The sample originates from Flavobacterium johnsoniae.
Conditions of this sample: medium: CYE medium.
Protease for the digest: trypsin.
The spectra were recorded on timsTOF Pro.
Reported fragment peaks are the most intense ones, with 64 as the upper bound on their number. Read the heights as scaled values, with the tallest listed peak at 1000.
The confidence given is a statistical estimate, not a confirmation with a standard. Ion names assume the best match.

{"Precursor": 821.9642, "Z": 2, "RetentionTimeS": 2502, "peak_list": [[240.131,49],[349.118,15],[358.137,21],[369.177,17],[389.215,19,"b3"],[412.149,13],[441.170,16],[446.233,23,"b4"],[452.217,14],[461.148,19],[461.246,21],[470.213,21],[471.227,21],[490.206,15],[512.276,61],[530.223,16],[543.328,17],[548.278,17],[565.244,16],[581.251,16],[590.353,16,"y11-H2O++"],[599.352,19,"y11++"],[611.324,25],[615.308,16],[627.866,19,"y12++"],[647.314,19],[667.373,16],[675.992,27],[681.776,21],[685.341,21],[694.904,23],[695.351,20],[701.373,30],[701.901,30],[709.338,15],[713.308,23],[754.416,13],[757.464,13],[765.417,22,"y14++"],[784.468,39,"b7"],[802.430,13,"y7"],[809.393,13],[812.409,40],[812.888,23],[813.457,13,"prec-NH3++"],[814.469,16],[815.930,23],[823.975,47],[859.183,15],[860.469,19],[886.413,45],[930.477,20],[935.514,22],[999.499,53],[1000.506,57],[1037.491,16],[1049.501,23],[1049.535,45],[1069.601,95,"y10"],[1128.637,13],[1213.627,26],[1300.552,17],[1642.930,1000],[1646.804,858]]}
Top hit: IQFGKPIGGTQLQQK 0.90
Chemical formula: C74H123N21O21
Mass error: -3.9 ppm
Intensity explained: 8%
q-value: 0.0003
Order not shown by the fragments: Q2-F3, P6-I7, G9-K15